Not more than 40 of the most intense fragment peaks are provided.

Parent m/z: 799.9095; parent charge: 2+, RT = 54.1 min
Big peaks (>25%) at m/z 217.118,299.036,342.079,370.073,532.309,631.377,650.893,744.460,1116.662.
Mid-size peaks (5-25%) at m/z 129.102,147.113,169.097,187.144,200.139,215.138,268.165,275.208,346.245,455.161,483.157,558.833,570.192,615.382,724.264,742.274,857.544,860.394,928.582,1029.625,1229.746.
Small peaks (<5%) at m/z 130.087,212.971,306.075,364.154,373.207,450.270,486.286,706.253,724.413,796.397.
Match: C(+47.98)M(+15.99)ALSTAILVGEAKK
Probability correct: 0.90
Close rivals: n/a
Monoisotopic mass: 1597.8055 Da | Intensity explained: 83% | Bonds covered: 13 of 14 | Taxon: Bos taurus | Precursor neutral mass: 1597.804 Da | Stretches of unproven order: G11-E12
Labelled peaks: y1 +K at 147.11; y2 +K at 275.21; y3 +A at 346.25; y5 +GE at 532.31; y6 +V at 631.38; y7 +L at 744.46; y8 +I at 857.54; y9 +A at 928.58; y10 +T at 1029.63; y11 +S at 1116.66; y11^2 at 558.83; y12 +L at 1229.75; y12^2 at 615.38; y13^2 +A at 650.89; y14^2 +M(+15.99) at 724.41; b2 +C(+47.98)M(+15.99) at 299.04; b3 +A at 370.07; b4 +L at 483.16; b5 +S at 570.19; b7 +TA at 742.27; y1-18 at 129.10; y1-17 at 130.09; b3-64 at 306.08; b7-18 at 724.26; a3 at 342.08; a4 at 455.16; internal AK at 200.14; internal ALST at 373.21

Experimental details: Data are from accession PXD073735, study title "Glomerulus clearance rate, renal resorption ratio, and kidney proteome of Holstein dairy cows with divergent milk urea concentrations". Sample: Bos taurus. Kidney cortex and medulla powder was lysed, separated by SDS-PAGE, and each lane cut into 10 slices for in-gel trypsin digestion. Peptides were run on EASY-nLC 1200 C18 nanoLC with a Q Exactive HF Orbitrap; slice data merged per animal. Recorded for this sample: strain: German Holstein; material: kidney cortex and medulla; medium: total mixed ration, 15% crude protein. Digested with trypsin. Tandem mass spectra were obtained on Q Exactive HF.